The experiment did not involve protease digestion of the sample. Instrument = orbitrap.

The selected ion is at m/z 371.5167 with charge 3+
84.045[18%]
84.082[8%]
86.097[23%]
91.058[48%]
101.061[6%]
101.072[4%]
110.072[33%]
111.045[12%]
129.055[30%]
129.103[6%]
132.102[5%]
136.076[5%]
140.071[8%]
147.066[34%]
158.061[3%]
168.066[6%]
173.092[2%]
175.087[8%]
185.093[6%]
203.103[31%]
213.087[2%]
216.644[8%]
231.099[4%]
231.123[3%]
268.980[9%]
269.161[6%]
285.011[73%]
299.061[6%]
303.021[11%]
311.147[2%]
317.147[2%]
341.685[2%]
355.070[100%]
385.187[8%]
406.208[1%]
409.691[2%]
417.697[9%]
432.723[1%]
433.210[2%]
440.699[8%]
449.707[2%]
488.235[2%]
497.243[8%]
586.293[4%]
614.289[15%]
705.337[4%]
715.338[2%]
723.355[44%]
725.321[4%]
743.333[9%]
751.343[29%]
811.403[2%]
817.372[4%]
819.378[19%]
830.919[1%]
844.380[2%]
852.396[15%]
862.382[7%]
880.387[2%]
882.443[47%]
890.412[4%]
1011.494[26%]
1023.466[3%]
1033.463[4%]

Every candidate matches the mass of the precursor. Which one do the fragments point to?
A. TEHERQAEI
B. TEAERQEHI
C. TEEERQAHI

TEAERQEHI, candidate B. b and y ions with a match: 5 for A, 10 for B and 6 for C.

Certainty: 99%
Interpreted peaks:
mz,ion
882.443,y(7)
110.072,Imm-H
203.103,a(2)
1011.494,y(8)
86.097,Imm-L/I
84.045,Imm-E-H2O
497.243,y(8)-H2O(2+)
269.161,y(2)
132.102,y(1)
231.099,b(2)
101.072,Imm-Q
811.403,y(6)
844.380,b(7)
213.087,b(2)-H2O
433.210,y(7)-NH3(2+)
715.338,b(6)
341.685,y(5)(2+)
406.208,y(6)(2+)
432.723,y(7)-H2O(2+)